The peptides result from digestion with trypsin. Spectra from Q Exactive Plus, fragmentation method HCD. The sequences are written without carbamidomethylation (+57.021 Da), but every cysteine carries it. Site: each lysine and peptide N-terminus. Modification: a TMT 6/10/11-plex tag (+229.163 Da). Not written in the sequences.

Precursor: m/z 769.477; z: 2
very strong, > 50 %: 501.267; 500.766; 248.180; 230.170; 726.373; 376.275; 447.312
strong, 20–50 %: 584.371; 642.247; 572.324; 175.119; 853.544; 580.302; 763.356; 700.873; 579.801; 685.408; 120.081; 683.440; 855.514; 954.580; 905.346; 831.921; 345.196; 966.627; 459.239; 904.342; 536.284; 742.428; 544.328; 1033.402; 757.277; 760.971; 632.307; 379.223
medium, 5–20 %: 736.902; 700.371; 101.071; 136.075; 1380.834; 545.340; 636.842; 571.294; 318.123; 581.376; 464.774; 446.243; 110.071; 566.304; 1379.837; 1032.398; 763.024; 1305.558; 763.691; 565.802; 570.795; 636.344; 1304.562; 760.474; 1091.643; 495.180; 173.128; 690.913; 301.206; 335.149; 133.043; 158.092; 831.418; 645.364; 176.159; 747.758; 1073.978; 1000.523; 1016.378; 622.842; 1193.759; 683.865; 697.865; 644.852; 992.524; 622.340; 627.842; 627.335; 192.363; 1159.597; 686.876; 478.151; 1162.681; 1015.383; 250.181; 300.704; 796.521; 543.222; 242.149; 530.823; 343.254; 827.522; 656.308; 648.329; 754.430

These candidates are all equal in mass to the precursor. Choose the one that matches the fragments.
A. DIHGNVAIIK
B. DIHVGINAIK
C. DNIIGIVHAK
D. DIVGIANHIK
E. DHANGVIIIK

Candidate C.

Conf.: confident, 99%
Peak identities: [(230.170, "intact tag"), (376.275, "y1"), (447.312, "y2"), (584.371, "y3"), (572.324, "b3"), (853.544, "y6"), (685.408, "b4"), (683.440, "y4"), (855.514, "b6"), (954.580, "b7"), (345.196, "b1"), (966.627, "y7"), (459.239, "b2"), (742.428, "b5"), (544.328, "a3"), (760.971, "precursor-H2O++ M+1"), (110.071, "immonium H"), (760.474, "precursor-H2O++"), (1091.643, "b8"), (1193.759, "y9"), (1162.681, "b9"), (796.521, "y5"), (827.522, "a6")]
Likely co-fragmented peptide: IREEQDASLQFDFCCR [z=3] - y1 175.119, y2 335.149, y3 495.180, y4 642.247, y5 757.277, y6 904.342, b6 1000.523, y7 1032.398